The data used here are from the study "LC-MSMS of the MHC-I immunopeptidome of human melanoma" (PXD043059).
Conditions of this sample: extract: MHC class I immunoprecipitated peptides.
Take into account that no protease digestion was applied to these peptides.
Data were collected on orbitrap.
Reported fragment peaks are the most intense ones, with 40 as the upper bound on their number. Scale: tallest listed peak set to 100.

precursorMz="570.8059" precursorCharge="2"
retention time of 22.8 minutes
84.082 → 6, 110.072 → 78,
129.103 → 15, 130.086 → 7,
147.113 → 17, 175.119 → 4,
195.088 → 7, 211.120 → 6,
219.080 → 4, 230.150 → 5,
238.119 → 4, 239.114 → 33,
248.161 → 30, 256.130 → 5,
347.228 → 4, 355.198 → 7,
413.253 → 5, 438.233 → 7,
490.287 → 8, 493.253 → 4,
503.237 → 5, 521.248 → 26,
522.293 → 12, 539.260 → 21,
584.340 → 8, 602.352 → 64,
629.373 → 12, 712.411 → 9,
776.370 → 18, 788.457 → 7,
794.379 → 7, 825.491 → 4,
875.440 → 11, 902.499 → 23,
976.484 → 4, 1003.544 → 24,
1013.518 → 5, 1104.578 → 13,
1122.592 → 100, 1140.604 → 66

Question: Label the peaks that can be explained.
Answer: y1 +K = 147.113, y2 +T = 248.161, y3 +V = 347.228, y6 +PGT = 602.352, y8 +SV = 788.457, y9 +N = 902.499, y10 +T = 1003.544, b2 +HT = 239.114, b5 +NSV = 539.260, b8 +PGT = 794.379, y1-H2O = 129.103, y1-NH3 = 130.086, y2-H2O = 230.150, y6-H2O = 584.340, b5-H2O = 521.248, b8-H2O = 776.370, b9-H2O = 875.440, b10-H2O = 976.484, a2 = 211.120, precursor = 1140.604, int(PGT-H2O) = 238.119, int(PGT) = 256.130, int(VPGT) = 355.198, imm K-NH3 = 84.082, imm H = 110.072

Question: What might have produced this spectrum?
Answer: HTNSVPGTVTK
Confidence: very high

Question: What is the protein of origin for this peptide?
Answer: Phosphatidylinositol 4-phosphate 3-kinase C2 domain-containing subunit alpha (PIK3C2A, O00443), residues 816 to 826.

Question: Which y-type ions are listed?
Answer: y1, y2, y3, y6, y8, y9 and y10.